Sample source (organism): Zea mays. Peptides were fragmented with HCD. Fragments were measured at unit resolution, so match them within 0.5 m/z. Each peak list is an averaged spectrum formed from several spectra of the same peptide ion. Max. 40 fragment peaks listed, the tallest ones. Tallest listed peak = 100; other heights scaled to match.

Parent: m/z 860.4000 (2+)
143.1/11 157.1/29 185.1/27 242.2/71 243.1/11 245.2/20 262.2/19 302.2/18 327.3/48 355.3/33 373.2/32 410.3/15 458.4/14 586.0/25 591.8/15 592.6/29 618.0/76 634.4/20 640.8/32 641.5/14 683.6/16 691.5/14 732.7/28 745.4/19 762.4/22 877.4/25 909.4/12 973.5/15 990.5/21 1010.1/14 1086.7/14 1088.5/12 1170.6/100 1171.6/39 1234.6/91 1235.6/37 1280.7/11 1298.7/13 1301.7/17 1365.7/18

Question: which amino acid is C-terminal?
Lysine, written K.

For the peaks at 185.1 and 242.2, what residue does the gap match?
The step is 57.1; glycine (G) has residue mass 57.0 and matches it.

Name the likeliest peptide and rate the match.
AIGLMPM(ox)IDQGEADDK 0.99

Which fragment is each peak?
{"157.1": "a2", "185.1": "b2", "242.2": "b3", "245.2": "y2-NH3", "262.2": "y2", "327.3": "a4", "355.3": "b4", "458.4": "a5", "618.0": "y11++", "634.4": "y6", "683.6": "y12++", "745.4": "y7-NH3", "762.4": "y7", "877.4": "y8", "973.5": "y9-NH3", "990.5": "y9", "1086.7": "b10", "1234.6": "y11", "1235.6": "y11 isotope", "1365.7": "y12"}